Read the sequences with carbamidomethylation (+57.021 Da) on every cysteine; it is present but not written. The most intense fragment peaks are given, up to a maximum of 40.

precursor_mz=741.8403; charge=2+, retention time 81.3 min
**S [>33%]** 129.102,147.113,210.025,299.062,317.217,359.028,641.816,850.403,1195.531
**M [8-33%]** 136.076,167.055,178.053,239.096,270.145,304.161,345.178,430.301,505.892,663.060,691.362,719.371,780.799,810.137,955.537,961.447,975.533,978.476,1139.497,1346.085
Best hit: SSLGCQMCELAVK
Estimated confidence: confident
Modifications: only the fixed ones | Share of listed intensity explained: 45% | Bond coverage: 8 of 12 | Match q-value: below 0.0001 | Protein match: Saposin B-type domain-containing protein (spp-2, Q8MPX7) | Taxon: Caenorhabditis elegans
Fragment matches:
| m/z | ion |
|---|---|
| 129.10 | y1-H2O |
| 147.11 | y1 |
| 270.15 | b3-H2O |
| 317.22 | y3 |
| 345.18 | b4 |
| 430.30 | y4 |
| 719.37 | y6 |
| 850.40 | y7 |
| 961.45 | y8-NH3 |
| 978.48 | y8 |
| 1195.53 | y10 |

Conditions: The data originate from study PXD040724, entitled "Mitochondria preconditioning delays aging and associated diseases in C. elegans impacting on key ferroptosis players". Derived from Caenorhabditis elegans. Experimental condition: material: whole worms; extract: tryptic digest of worm lysate. The protein sample was treated with trypsin for digestion. Instrument used: Q Exactive.